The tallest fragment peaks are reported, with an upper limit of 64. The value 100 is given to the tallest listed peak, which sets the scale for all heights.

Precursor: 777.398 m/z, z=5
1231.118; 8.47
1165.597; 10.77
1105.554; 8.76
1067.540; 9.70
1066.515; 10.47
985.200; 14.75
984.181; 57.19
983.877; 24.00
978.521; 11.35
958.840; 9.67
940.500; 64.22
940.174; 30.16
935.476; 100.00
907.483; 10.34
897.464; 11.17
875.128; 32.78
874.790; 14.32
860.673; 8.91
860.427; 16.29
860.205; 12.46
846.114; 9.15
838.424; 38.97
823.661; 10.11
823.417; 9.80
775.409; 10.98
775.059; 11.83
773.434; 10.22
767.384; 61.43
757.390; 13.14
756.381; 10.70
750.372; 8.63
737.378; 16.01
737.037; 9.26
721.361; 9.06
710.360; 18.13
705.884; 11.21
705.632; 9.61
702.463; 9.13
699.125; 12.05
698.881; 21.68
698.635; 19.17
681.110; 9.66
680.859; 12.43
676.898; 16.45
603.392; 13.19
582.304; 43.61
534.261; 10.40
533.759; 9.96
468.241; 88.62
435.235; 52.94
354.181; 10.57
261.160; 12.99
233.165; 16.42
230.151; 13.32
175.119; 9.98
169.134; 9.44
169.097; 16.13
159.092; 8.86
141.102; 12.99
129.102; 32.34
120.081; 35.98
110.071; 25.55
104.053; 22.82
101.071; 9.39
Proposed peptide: LFTKLVEGITLHPIYN(-nh3)KWDEH(ox)SPVMPAGQFPYR
Match probability: 0.25
Not ruled out: LFTKLVEGITLHPIYN(-nh3)KW(ox)DEHSPVMPAGQFPYR (confidence 0.05)
These differ only in where the modification sits.
Annotated peaks (first sequence): 101.071 (immonium Q), 104.053 (immonium M), 110.071 (immonium H), 120.081 (immonium F), 141.102 (internal PA-CO), 159.092 (immonium W), 169.097 (internal PA), 175.119 (y1), 230.151 (internal TK), 233.165 (a2), 261.160 (b2), 435.235 (y3), 468.241 (y8++), 533.759 (y9++), 534.261 (y9++ isotope), 582.304 (y4), 603.392 (b5), 676.898 (b12++), 702.463 (b6), 710.360 (y5), 767.384 (y6), 838.424 (y7), 935.476 (y8), 1066.515 (y9)

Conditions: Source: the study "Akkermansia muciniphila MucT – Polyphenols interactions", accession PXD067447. Sample origin: Akkermansia muciniphila ATCC BAA-835. Conditions of this sample: strain: MucT (ATCC BAA-835); material: cells; medium: basal medium; treatment: vehicle control; time: 12 h. Proteolysis: trypsin. MS/MS on Orbitrap Exploris 480, fragmentation by HCD.